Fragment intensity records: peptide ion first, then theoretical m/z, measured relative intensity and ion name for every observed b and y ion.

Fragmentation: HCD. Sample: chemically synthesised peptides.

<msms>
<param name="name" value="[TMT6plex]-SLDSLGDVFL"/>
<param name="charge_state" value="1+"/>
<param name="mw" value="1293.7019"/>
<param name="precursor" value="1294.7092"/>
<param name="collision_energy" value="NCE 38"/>
<mz_values>279.170 317.202 430.286 545.313 632.345 745.429 802.451 917.478 1016.546 1163.615</mz_values>
<intensity_values>2 35 17 100 46 14 12 86 8 2</intensity_values>
<annotation>"y2" "b1" "b2" "b3" "b4" "b5" "b6" "b7" "b8" "b9"</annotation>
</msms>

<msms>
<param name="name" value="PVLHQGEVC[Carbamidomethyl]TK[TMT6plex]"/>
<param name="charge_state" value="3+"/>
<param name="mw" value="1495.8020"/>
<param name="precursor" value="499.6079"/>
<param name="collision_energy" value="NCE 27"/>
<mz_values>197.128 239.165 288.169 316.679 319.181 368.715 376.276 381.201 430.735 447.271 477.323 510.750 575.330 594.306 637.354 650.848 700.382 736.422 761.394 860.462 922.487</mz_values>
<intensity_values>9 6 3 4 31 7 52 55 24 6 100 5 9 3 73 10 5 10 37 26 4</intensity_values>
<annotation>"b2" "y2(2+)" "b5(2+)" "b6(2+)" "y3(2+)" "y4(2+)" "y1" "b7(2+)" "b8(2+)" "b4" "y2" "b9(2+)" "b5" "y8(2+)" "y3" "y9(2+)" "y10(2+)" "y4" "b7" "b8" "y6"</annotation>
</msms>

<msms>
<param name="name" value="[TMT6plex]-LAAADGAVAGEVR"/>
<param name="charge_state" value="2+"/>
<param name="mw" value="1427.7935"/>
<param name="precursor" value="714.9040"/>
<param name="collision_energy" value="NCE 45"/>
<mz_values>175.119 274.187 343.254 403.230 414.291 460.251 485.328 531.289 556.366 630.357 671.393 701.394 728.414 758.416 799.451 873.442 898.520 944.480 969.557 1015.517 1026.578 1086.554</mz_values>
<intensity_values>88 84 62 3 50 8 37 9 18 5 30 5 55 100 58 7 9 7 3 6 4 13</intensity_values>
<annotation>"y1" "y2" "b1" "y3" "b2" "y4" "b3" "y5" "b4" "y6" "b5" "y7" "b6" "y8" "b7" "y9" "b8" "y10" "b9" "y11" "b10" "y12"</annotation>
</msms>

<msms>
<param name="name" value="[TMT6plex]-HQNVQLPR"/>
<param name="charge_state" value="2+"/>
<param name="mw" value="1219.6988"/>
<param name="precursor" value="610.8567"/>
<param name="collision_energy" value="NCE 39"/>
<mz_values>175.119 272.172 354.703 367.229 418.732 495.288 513.314 609.331 612.383 708.399 726.426 836.458 854.484 949.542</mz_values>
<intensity_values>100 83 49 99 79 49 21 30 19 69 49 93 83 49</intensity_values>
<annotation>"y1" "y2" "b4(2+)" "b1" "b5(2+)" "b2" "y4" "b3" "y5" "b4" "y6" "b5" "y7" "b6"</annotation>
</msms>

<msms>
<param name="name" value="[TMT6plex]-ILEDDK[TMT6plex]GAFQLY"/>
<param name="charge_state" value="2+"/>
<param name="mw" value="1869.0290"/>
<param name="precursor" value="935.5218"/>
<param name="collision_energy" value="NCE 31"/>
<mz_values>182.081 295.165 343.254 456.338 585.381 586.850 615.361 650.879 700.408 724.414 788.443 815.435 844.985 1055.609 1170.636 1172.693 1229.714 1285.663 1300.751 1414.705 1447.820 1527.789</mz_values>
<intensity_values>2 1 19 10 10 7 6 20 24 28 100 35 56 32 18 3 2 6 3 7 3 14</intensity_values>
<annotation>"y1" "y2" "b1" "b2" "b3" "b6(2+)" "b7(2+)" "b8(2+)" "b4" "b9(2+)" "b10(2+)" "b5" "b11(2+)" "y7" "y8" "b6" "b7" "y9" "b8" "y10" "b9" "y11"</annotation>
</msms>

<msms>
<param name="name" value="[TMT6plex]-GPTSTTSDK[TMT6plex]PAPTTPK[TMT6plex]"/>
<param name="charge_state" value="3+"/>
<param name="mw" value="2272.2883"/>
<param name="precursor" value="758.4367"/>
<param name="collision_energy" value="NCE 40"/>
<mz_values>287.192 376.276 473.328 485.292 572.324 574.376 649.416 667.372 673.372 675.424 715.898 751.417 772.477 774.419 843.514 850.467 861.452 940.567 976.478 1297.824 1333.736</mz_values>
<intensity_values>20 18 100 6 8 14 30 22 9 5 8 14 47 6 9 5 6 22 70 3 5</intensity_values>
<annotation>"b1" "y1" "y2" "b3" "b4" "y3" "y8(2+)" "b9(2+)" "b5" "y4" "b10(2+)" "b11(2+)" "y5" "b6" "y6" "b13(2+)" "b7" "y7" "b8" "y8" "b9"</annotation>
</msms>